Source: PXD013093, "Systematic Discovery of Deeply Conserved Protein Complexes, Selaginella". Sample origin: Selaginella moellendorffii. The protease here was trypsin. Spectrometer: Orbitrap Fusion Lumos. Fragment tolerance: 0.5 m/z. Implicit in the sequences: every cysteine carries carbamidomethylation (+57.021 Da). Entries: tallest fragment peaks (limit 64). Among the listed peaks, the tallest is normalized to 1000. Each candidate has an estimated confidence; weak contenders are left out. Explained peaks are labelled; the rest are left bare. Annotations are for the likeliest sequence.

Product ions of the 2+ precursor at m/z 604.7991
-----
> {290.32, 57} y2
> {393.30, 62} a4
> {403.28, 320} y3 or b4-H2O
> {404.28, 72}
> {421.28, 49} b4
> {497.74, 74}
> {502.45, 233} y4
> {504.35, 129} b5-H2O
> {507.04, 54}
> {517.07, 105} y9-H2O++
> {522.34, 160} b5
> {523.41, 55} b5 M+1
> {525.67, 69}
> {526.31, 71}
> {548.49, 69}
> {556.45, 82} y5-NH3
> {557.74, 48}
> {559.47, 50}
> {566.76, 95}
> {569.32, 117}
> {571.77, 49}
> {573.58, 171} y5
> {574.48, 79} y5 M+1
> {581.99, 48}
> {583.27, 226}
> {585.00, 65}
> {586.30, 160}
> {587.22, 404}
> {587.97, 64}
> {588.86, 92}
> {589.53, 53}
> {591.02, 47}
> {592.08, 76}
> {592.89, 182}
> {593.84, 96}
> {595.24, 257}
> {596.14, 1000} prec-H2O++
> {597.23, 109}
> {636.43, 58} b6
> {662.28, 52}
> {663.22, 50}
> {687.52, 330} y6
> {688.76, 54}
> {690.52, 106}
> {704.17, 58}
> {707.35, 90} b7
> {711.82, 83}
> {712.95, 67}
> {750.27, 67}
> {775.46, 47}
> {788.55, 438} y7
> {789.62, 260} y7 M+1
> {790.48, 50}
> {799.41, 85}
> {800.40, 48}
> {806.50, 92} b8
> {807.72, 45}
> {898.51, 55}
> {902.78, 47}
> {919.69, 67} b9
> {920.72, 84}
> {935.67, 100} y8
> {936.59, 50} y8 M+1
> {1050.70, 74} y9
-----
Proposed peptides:
#1 GTDFTNAVLDR | 99%
Molecular formula: C51H81N15O19
Calculated mass: 1207.5833 Da
Precursor error: +0.3 ppm
Intensity explained: 53%
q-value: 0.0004
Residues the ladder does not order: G1-T2, D10-R11